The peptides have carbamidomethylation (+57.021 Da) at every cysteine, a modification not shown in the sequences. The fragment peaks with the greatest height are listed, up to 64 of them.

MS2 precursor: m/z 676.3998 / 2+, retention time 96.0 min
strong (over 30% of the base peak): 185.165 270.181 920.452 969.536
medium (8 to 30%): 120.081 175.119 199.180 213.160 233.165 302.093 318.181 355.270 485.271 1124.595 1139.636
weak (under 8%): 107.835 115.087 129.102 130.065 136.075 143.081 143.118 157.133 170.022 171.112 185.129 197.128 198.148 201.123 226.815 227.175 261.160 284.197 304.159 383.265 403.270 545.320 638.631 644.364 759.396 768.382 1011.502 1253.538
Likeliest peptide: IVGLPLDQVIER - 0.99
Mods: none
Monoisotopic mass: 1350.7871 Da
Precursor error: -1.5 ppm
Intensity explained: 59%
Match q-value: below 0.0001
Protein match: Heat-inducible transcription repressor HrcA (hrcA, A0A3S6QPI4)
Protein positions: 185-196
Residues the ladder does not order: I1-V2, P5-L6, Q8-I10
Assignments: 175.119 y1 | 304.159 y2 | 644.364 y5 | 759.396 y6 | 969.536 y8 | 485.271 y8(2+) | 1139.636 y10 | 213.160 b2 | 270.181 b3 | 383.265 b4 | 185.165 a2 | 355.270 a4 | 143.118 int(GL-28) | 171.112 int(GL)

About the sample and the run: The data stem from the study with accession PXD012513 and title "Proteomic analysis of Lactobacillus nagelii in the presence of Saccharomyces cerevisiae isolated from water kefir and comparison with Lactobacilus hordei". Sample conditions: organism: Liquorilactobacillus hordei; strain: TMW 1.1822; material: whole culture cells; treatment: none (single culture); time: 10 hour; medium: water kefir medium. Protease for the digest: trypsin. Fragmentation by HCD; spectra measured on Q Exactive HF.